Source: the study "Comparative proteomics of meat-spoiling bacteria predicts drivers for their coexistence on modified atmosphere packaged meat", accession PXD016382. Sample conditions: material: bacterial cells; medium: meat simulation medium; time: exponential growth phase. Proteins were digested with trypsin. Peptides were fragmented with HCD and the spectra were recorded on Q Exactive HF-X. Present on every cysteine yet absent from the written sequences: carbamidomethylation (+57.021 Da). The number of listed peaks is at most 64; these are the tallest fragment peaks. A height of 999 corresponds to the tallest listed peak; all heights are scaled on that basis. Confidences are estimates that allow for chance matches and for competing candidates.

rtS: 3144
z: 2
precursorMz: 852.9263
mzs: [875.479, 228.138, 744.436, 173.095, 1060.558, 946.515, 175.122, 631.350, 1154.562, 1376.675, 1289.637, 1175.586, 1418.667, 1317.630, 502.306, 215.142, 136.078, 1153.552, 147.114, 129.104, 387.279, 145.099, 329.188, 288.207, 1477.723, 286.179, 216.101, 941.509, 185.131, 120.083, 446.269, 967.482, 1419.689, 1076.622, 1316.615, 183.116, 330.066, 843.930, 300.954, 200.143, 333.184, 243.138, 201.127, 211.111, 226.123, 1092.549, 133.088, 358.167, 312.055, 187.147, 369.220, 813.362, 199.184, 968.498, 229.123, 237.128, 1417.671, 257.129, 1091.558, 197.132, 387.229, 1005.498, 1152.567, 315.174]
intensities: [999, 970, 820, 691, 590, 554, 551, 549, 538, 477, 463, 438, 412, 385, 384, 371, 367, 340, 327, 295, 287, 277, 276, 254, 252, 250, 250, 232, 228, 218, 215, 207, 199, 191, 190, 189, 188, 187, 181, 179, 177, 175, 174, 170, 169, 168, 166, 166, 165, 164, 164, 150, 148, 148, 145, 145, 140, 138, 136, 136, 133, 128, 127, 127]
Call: LNTSNDNAMLEDVIR
Estimated confidence: almost certain, 99%
Also possible: none close
PTMs: none
Elemental formula: C69H117N21O27S
Calculated monoisotopic mass: 1703.8148 Da
Explained intensity: 50%
Cleavages seen: 13 of 14
Cleavage: one end was not made by the enzyme
Assignments: 175.122 = y_1+; 200.143 = a_2+; 211.111 = b_2-NH3+; 215.142 = internal LE-CO; 216.101 = internal NT; 228.138 = b_2+; 243.138 = internal LE; 288.207 = y_2+; 329.188 = b_3+; 358.167 = internal LED; 387.279 = y_3+; 502.306 = y_4+; 631.350 = y_5+; 744.436 = y_6+; 843.930 = prec-H2O++; 875.479 = y_7+; 946.515 = y_8+; 1060.558 = y_9+; 1175.586 = y_10+; 1289.637 = y_11+; 1376.675 = y_12+; 1477.723 = y_13+